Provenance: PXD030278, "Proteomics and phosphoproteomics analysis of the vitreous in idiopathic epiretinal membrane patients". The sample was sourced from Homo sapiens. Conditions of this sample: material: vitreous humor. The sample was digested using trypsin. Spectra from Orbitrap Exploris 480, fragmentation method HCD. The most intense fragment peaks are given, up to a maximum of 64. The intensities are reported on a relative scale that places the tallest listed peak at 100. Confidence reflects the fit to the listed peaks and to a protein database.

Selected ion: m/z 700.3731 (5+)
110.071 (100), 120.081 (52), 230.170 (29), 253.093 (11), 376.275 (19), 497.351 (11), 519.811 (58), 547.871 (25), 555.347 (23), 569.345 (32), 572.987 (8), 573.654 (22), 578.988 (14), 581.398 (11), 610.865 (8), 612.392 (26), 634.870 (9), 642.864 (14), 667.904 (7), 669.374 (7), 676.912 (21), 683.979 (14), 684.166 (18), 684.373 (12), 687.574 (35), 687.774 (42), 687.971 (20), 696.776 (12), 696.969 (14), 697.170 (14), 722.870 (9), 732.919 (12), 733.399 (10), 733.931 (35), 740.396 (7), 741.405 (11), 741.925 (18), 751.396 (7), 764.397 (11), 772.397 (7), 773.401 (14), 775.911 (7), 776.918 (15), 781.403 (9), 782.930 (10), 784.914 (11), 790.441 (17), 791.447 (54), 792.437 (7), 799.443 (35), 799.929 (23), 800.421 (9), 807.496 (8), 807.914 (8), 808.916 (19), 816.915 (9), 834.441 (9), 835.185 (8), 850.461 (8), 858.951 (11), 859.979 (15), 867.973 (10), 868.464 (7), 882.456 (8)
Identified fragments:
110.071,immonium H
519.811,b7++
791.447,y9++
120.081,immonium F
733.931,y8++
569.345,b8++
230.170,whole tag
612.392,y6++
547.871,y5++
573.654,y10+++
676.912,y7++
376.275,y1
859.979,y10++
697.170,precursor-NH3^5 iso1
696.969,precursor-NH3^5
696.776,precursor-H2O^5
253.093,internal-HD
497.351,y4++
581.398,b3-NH3
782.930,y9-NH3++
781.403,b11++
816.915,b12++
807.496,b5-NH3
807.914,b12-H2O++
667.904,y7-H2O++
772.397,b11-H2O++
Candidates, best first:
  (+229.16)-LVRPEVDVM(+31.99)C(+57.02)TAFHDNEETFLK(+229.16)K(+229.16) - moderate